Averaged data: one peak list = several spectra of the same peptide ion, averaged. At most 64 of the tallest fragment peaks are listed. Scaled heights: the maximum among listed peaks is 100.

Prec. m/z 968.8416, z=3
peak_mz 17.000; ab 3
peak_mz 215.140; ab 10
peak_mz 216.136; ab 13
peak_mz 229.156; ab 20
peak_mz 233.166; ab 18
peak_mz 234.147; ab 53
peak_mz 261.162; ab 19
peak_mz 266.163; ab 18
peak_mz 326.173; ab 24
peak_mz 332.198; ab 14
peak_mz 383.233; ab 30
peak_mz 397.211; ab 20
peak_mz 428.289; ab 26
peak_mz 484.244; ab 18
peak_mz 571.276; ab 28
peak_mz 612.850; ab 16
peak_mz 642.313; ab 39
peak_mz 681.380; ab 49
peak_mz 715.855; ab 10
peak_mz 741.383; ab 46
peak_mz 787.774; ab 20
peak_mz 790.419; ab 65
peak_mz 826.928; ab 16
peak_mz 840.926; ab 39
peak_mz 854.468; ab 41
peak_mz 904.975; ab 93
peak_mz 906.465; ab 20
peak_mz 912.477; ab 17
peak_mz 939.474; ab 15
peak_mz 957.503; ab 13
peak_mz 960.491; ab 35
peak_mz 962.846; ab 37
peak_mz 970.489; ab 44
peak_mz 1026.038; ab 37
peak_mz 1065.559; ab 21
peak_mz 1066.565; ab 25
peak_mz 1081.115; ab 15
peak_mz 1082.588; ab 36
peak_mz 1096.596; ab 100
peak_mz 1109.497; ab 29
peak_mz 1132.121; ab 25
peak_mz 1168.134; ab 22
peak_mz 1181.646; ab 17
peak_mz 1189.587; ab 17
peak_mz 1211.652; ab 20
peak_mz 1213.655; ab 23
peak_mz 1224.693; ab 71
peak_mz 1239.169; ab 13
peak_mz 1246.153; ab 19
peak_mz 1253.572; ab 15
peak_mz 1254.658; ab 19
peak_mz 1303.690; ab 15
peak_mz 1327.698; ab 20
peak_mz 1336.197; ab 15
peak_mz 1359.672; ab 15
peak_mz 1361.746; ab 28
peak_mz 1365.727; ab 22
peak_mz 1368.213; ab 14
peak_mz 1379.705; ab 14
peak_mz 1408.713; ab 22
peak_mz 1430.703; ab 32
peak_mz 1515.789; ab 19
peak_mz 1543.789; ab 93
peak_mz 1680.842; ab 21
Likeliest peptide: GLEEDAEGLRAFAALHKELIVASSYSK, probability 99%
Modifications: none | Formula: C129H206N34O42 | Theoretical neutral mass: 2903.5029 Da | Share of listed intensity explained: 64% | Cleavages seen: 14 of 26
Peak assignments: 234.147 y2 +SK; 397.211 y3 +Y; 484.244 y4 +S; 571.276 y5 +S; 642.313 y6 +A; 741.383 y7 +V; 854.468 y8 +I; 1096.596 y10 +EL; 1224.693 y11 +K; 612.850 y11^2; 1361.746 y12 +H; 681.380 y12^2; 1081.115 y20^2; 1359.672 b13; 1430.703 b14 +A; 715.855 b14^2; 1543.789 b15 +L; 1680.842 b16 +H; 840.926 b16^2; 904.975 b17^2 +K; 1026.038 b19^2 +EL; 1082.588 b20^2 +I; 1132.121 b21^2 +V; 1254.658 b24^2 +ASS; 1336.197 b25^2 +Y; 1379.705 b26^2 +S; 216.136 y2-H2O; 960.491 b18-H2O^2; 1246.153 b24-NH3^2; 1327.698 b25-NH3^2; 1515.789 a15; 962.846 p-H2O^3; 266.163 int. HK

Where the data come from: Sample source (organism): Escherichia coli. For these spectra the fragmentation method was HCD.